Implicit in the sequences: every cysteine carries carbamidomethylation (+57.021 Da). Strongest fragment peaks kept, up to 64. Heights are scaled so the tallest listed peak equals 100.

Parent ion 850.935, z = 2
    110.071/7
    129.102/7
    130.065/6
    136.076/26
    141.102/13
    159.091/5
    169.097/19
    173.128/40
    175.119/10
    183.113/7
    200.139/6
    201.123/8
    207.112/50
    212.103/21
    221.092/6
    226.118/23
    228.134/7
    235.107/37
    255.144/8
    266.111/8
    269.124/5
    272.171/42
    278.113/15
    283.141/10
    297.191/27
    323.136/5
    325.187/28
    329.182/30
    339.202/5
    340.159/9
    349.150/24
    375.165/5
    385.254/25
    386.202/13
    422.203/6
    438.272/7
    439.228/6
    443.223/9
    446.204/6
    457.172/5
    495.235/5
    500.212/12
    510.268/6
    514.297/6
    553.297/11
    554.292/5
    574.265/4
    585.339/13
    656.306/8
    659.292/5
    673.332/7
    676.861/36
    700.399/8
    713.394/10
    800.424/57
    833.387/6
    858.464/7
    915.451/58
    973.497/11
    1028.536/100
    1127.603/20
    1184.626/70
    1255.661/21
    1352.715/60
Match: AYNPAGVLDSQAELPR - 50%; AYNPAGVIDSQAELPR - 50%
Leucine and isoleucine cannot be told apart here.
Ion assignments for the first candidate:
m/z 175.119: y1
m/z 272.171: y2
m/z 385.254: y3
m/z 514.297: y4
m/z 585.339: y5
m/z 713.394: y6
m/z 800.424: y7
m/z 915.451: y8
m/z 1028.536: y9
m/z 1127.603: y10
m/z 1184.626: y11
m/z 1255.661: y12
m/z 1352.715: y13
m/z 676.861: y13++
m/z 235.107: b2
m/z 349.150: b3
m/z 446.204: b4
m/z 574.265: b6
m/z 673.332: b7
m/z 255.144: y2-NH3
m/z 500.212: b5-NH3
m/z 656.306: b7-NH3
m/z 207.112: a2
m/z 141.102: internal PA-CO
m/z 169.097: internal PA
m/z 212.103: internal NP
m/z 226.118: internal PAG
m/z 228.134: internal AGV
m/z 278.113: internal YN
m/z 283.141: internal NPA
m/z 325.187: internal PAGV
m/z 340.159: internal NPAG
m/z 375.165: internal YNP
m/z 438.272: internal PAGVL
m/z 553.297: internal PAGVLD
m/z 136.076: immonium Y

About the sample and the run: Protease for the digest: trypsin. Instrument: Q Exactive; fragmentation: HCD.